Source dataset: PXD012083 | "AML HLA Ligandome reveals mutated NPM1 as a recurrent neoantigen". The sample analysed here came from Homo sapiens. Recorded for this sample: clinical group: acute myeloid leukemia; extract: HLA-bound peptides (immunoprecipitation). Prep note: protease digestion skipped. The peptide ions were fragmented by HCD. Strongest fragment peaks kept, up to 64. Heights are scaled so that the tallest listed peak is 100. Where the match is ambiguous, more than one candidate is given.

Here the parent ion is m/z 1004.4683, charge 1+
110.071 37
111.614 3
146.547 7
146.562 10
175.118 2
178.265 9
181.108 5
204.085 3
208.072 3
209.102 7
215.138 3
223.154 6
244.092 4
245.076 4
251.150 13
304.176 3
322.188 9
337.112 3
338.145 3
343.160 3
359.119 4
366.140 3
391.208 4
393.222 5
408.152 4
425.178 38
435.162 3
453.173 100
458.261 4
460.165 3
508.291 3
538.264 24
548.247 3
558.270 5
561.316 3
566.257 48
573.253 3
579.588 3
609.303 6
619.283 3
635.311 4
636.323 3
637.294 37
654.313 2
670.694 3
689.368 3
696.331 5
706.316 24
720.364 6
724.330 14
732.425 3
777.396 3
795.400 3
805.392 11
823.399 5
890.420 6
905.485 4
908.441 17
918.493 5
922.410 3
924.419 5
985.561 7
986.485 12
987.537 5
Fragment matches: 689.368 (y6) | 245.076 (b2) | 453.173 (b4) | 566.257 (b5) | 637.294 (b6) | 724.330 (b7) | 823.399 (b8) | 435.162 (b4-H2O) | 548.247 (b5-H2O) | 619.283 (b6-H2O) | 706.316 (b7-H2O) | 805.392 (b8-H2O) | 425.178 (a4) | 538.264 (a5) | 609.303 (a6) | 696.331 (a7) | 795.400 (a8) | 181.108 (AH-CO internal) | 209.102 (AH internal) | 223.154 (HL-CO internal) | 251.150 (HL internal) | 322.188 (AHL internal) | 338.145 (EAH internal) | 393.222 (AHLA internal) | 110.071 (imm. H)
First choice: DEAHLASVY 0.99
Mods: none | Explained intensity: 70% | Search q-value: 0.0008 | Source protein: E3 ubiquitin-protein ligase TRIM23 (TRIM23, P36406) | Position in protein: 130-138 | Organism: Homo sapiens | Order not fixed by the main ion series: D1-E2